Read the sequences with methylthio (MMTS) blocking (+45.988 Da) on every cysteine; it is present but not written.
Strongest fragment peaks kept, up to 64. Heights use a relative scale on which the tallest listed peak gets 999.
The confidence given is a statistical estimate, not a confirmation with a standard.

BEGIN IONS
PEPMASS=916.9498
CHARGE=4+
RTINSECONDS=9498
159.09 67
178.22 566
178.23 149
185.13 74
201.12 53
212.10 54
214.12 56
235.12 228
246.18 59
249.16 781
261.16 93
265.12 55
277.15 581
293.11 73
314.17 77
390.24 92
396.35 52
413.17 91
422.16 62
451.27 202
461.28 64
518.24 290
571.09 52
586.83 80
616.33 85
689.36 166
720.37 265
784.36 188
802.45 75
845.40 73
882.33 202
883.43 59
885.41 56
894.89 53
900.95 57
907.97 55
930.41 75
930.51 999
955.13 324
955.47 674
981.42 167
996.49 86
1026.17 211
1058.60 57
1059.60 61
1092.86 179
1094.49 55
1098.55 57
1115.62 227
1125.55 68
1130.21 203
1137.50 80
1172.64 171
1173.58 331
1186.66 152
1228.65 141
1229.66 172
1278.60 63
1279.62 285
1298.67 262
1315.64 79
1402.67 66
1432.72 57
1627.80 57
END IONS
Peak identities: y3 = 451.27, y6 = 720.37, y8 = 930.51, y9 = 1058.60, y10 = 1115.62, y11 = 1186.66, y17^2 = 996.49, y20^2 = 1173.58, y22^2 = 1279.62, y25^3 = 955.13, y30^3 = 1130.21, b2 = 277.15, b3 = 390.24, b4 = 461.28, a2 = 249.16, int(LA) = 185.13, int(PH) = 235.12, int(LAE) = 314.17, int(AEPD) = 413.17, int(PDPHA) = 518.24, imm W = 159.09, y25^3 isotope = 955.47, y9 isotope = 1059.60
Hits: {"YILAEPDPHAPDPEKLELDCWAGKPIPGDLYR": "very likely, 90%"}
Modifications: only the fixed ones
Chemical formula: C167H250N40O49S2
Monoisotopic mass: 3663.7742 Da
Bond coverage: 13 of 31
Species: Mus musculus
Neutral mass: 3663.770 Da

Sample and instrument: The sample was obtained from Mus musculus. Recorded for this sample: strain: TSGFP trophoblast stem cell line; material: trophoblast stem cells; genotype: Tbl1x-3xFlag overexpression; treatment: PD0325901; dose: 3 µM; extract: anti-FLAG co-immunoprecipitation of nuclear extract, on-bead digest; method: Orbitrap Fusion Lumos. Cleaved with trypsin. Fragmentation was carried out by HCD.